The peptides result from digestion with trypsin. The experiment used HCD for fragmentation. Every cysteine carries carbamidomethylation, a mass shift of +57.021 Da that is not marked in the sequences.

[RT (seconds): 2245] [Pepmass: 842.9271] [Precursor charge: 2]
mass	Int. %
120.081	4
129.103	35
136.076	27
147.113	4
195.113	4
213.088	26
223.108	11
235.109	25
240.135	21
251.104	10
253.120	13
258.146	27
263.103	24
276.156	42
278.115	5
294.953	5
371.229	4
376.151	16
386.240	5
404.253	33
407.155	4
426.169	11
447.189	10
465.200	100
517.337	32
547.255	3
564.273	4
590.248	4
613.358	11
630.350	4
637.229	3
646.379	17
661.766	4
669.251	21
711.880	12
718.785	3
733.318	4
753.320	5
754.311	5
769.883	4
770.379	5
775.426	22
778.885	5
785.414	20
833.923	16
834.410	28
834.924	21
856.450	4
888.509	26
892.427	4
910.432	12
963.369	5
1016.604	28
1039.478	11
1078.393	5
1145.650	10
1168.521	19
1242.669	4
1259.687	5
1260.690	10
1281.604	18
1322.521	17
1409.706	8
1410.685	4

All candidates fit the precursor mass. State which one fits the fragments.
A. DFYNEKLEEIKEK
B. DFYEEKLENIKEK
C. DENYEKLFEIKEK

DFYNEKLEEIKEK, listed as A. Matched ions (b and y): 22 for A, 14 for B and 11 for C.

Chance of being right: 99%
Peak assignments: 276.156 (y2), 129.103 (y1-H2O), 404.253 (y3), 517.337 (y4), 1016.604 (y8), 834.410 (prec-NH3 2+), 136.076 (imm(Y)), 258.146 (y2-H2O), 888.509 (y7), 235.109 (a2), 263.103 (b2), 775.426 (y6), 669.251 (b5), 785.414 (y12 2+), 1168.521 (b9), 1281.604 (b10), 646.379 (y5), 833.923 (prec-H2O 2+), 711.880 (y11 2+), 910.432 (b7), 426.169 (b3), 1039.478 (b8), 1145.650 (y9), 1409.706 (b11), 1259.687 (y10), 770.379 (b12 2+ M+1), 278.115 (internal YN), 386.240 (y3-H2O), 1242.669 (y10-NH3), 147.113 (y1), 630.350 (y10 2+), 120.081 (imm(F)), 371.229 (internal EKL), 769.883 (b12 2+), 407.155 (internal YNE), 892.427 (b7-H2O)
Probable co-eluting peptide: SYNPFDDDGEDEGAR, 2+, precursor 843.83. Ions: 251.104 (b2), 733.318 (y7), 963.369 (y9), 1078.393 (y10), 1322.521 (y12)